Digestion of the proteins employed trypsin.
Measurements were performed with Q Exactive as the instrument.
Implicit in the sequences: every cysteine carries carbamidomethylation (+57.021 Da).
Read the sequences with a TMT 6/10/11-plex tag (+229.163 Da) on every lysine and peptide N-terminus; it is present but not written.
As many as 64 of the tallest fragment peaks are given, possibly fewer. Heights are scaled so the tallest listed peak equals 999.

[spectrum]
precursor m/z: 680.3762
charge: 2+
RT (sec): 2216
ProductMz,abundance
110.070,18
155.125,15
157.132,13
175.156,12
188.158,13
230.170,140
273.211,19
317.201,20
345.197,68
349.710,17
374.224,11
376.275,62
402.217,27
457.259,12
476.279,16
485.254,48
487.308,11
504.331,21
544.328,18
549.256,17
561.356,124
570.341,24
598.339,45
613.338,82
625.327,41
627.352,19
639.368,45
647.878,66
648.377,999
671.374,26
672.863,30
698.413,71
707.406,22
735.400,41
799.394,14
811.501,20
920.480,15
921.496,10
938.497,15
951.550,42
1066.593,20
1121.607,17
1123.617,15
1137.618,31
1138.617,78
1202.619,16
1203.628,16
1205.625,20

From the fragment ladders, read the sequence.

The precursor appears at m/z 680.3762 with charge 2+; its neutral mass is 1358.738 Da.

y series, C-terminal residue first, counted from water plus a proton (19.018):
y1 376.275: +357.257 = K(+229.16)
y2 504.331: +128.056 = Q
y3 561.356: +57.025 = G
y4 698.413: +137.057 = H
y5 811.501: +113.088 = L/I
What is left from the last y ion to MH+: 548.24 = a gap, left open

The b series is read from the N-terminus and starts from a proton (1.007):
b1 345.197: +344.190 = D with the terminal +229.16
b2 402.217: +57.020 = G
b3 549.256: +147.039 = M(+15.99)
b5 799.394: +250.138 = maybe H + L/I; order not shown
Gap between the last b ion and the whole peptide (MH+, less water): 542.34 = a gap, left open

The peptide that matches is DGM[+15.9949]LHGQK, with a calculated mass of 1358.738 Da. Note that the steps do not separate L from I.

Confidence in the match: 99%
Fragment ions: 110.07: immonium H, 230.17: cleaved tag, 317.20: a1, 345.20: b1, 349.71: y4++, 374.22: a2, 376.28: y1, 402.22: b2, 485.25: b3-CH4SO, 487.31: y2-NH3, 504.33: y2, 544.33: y3-NH3, 549.26: b3, 561.36: y3, 598.34: b4-CH4SO, 648.38: p-CH4SO++, 671.37: p-H2O++, 698.41: y4, 735.40: b5-CH4SO, 799.39: b5, 811.50: y5, 920.48: b7-CH4SO, 951.55: y7-CH4SO